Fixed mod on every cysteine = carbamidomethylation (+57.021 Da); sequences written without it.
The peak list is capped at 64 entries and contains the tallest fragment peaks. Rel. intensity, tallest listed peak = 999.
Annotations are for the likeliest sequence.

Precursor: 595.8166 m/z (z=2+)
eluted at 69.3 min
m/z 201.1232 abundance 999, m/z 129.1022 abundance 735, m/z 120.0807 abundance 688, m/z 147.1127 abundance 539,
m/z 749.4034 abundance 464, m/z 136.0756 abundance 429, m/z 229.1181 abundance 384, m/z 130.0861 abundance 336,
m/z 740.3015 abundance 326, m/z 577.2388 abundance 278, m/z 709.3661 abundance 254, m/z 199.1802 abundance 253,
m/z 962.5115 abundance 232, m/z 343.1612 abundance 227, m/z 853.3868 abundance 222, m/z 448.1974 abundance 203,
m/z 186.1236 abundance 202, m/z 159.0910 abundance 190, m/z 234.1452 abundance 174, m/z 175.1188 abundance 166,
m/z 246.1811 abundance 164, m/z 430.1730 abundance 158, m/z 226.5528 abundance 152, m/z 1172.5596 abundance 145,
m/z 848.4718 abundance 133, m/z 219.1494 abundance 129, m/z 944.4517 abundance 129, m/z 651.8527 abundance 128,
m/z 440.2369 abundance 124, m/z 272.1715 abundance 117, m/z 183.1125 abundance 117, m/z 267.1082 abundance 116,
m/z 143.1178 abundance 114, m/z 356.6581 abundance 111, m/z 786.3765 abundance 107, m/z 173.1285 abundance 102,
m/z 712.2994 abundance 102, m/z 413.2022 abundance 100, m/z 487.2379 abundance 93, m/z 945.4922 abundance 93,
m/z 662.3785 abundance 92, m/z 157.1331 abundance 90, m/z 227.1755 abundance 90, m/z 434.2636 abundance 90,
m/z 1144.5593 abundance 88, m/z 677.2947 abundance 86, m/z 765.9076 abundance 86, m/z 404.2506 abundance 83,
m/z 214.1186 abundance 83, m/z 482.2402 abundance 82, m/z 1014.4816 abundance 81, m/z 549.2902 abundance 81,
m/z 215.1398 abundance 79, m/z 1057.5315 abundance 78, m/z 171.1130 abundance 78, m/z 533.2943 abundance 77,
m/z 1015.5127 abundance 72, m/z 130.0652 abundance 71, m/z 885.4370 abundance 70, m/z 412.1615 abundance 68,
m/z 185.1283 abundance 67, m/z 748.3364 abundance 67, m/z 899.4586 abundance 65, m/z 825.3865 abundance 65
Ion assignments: [(129.1022, "y(1)-H2O+"), (130.0861, "y(1)-NH3+"), (147.1127, "y(1)+"), (201.1232, "a(2)+"), (229.1181, "b(2)+"), (234.1452, "y(2)+"), (343.1612, "b(3)+"), (434.2636, "y(4)+"), (549.2902, "y(5)+"), (662.3785, "y(6)+"), (749.4034, "y(7)+"), (848.4718, "y(8)+"), (945.4922, "y(9)-NH3+"), (962.5115, "y(9)+")]
Rank 1: DLNVSLDSLSK
ID confidence: almost certain
Mods: none
Formula: C50H87N13O20
Calculated mass: 1189.6190 Da
Backbone bonds with an ion: 8 of 10
Protein's organism: Fervidobacterium pennivorans
Precursor neutral mass: 1189.619 Da
Order taken from the database: D1-L2, S8-L9

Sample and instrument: The specimen is from Fervidobacterium pennivorans DSM 9078. Sample details: strain: DSM 9078; genome: CP003260. The digesting enzyme was trypsin. Which instrument? Orbitrap Exploris 480.